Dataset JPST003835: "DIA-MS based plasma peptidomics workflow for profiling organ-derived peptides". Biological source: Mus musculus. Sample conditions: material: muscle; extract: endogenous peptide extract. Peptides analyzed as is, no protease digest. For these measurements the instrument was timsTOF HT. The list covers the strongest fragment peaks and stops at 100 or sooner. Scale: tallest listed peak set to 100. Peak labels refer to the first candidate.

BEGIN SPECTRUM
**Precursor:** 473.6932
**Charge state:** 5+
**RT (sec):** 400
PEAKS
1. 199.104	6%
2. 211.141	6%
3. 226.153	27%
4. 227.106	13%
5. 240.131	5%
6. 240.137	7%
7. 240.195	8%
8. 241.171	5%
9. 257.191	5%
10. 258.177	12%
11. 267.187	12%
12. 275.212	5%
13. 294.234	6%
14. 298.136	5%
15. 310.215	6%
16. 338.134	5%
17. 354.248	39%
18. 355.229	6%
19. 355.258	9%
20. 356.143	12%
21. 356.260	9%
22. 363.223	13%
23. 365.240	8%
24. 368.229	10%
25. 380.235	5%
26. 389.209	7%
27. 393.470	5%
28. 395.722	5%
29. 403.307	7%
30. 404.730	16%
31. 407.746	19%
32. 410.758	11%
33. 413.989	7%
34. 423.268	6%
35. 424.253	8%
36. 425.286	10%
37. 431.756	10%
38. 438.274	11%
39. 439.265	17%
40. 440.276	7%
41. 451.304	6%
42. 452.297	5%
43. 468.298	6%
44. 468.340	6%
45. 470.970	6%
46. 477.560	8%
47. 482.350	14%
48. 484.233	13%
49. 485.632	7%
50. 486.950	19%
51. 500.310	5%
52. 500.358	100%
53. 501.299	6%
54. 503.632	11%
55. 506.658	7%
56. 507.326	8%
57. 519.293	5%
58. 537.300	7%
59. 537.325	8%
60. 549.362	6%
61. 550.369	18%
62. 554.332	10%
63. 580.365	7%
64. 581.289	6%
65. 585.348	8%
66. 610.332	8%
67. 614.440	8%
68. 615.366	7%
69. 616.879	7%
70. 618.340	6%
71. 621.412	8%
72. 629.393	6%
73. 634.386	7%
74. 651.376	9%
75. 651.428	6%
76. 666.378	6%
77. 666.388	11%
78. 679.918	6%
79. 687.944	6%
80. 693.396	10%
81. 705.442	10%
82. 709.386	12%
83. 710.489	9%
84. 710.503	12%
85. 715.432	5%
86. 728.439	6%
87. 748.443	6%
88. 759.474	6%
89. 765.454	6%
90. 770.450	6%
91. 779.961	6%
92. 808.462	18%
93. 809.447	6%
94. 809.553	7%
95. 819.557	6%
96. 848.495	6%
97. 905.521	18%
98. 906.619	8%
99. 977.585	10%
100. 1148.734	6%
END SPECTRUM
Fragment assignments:
  275.212 y2 +KK
  403.307 y3 +K
  500.358 y4 +P
  710.489 y6 +PI
  809.553 y7 +V
  906.619 y8 +P
  759.474 y13++
  506.658 y13+++
  227.106 b2 +PE
  298.136 b3 +A
  651.376 b6 +PKK
  748.443 b7 +P
  424.253 b8++ +V
  537.300 b10++ +PE
  486.950 b13+++ +EKK
  519.293 b14+++ +P
  258.177 y2-NH3
  310.215 int(VPI)
  338.134 int(PEE-H2O)
  354.248 int(PKK)
  356.143 int(PEE)
  425.286 int(APKK)
  451.304 int(PKKP)
  550.369 int(PKKPV)
  709.386 int(PEEKKP)
Top hit: PEAPKKPVPEEKKPVPIPKKK, secure
Modifications: none | Calculated mass: 2363.4304 Da | Error: -0.3 ppm | Cleavages seen: 12 of 20 | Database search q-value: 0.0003 | Protein: Titin (Ttn, A2ASS6) | Observed mass: 2363.430 Da | Order not shown by the fragments: P1-E2, P4-K6, P9-E10, E11-K13, P16-I17